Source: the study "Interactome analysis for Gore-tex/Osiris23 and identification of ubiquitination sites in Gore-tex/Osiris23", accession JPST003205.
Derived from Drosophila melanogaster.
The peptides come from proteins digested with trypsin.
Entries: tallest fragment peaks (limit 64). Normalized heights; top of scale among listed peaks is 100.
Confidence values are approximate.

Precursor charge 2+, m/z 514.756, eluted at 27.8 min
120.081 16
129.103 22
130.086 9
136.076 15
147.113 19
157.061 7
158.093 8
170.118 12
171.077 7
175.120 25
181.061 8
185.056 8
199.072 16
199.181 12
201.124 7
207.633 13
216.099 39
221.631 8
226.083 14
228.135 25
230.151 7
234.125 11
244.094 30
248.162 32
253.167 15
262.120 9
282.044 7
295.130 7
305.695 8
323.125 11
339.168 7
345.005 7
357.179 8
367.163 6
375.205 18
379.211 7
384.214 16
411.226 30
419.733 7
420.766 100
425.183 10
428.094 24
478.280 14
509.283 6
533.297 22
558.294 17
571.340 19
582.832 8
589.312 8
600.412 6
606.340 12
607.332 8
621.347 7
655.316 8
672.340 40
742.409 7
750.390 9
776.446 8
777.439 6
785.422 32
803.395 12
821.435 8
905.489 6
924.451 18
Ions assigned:
| m/z | ion |
|---|---|
| 147.113 | y1 +K |
| 248.162 | y2 +T |
| 411.226 | y3 +Y |
| 558.294 | y4 +F |
| 672.340 | y5 +N |
| 785.422 | y6 +I |
| 244.094 | b2 +NE |
| 357.179 | b3 +I |
| 129.103 | y1-H2O |
| 130.086 | y1-NH3 |
| 230.151 | y2-H2O |
| 655.316 | y5-NH3 |
| 226.083 | b2-H2O |
| 339.168 | b3-H2O |
| 216.099 | a2 |
| 375.205 | int(INF) |
| 425.183 | int(NFY) |
| 120.081 | immonium F |
| 136.076 | immonium Y |
Best candidate: NEINFYTK
Confidence in the match: firm
Molecular formula: C47H69N11O15
Intensity explained: 39%
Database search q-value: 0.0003
Order not shown by the fragments: N1-E2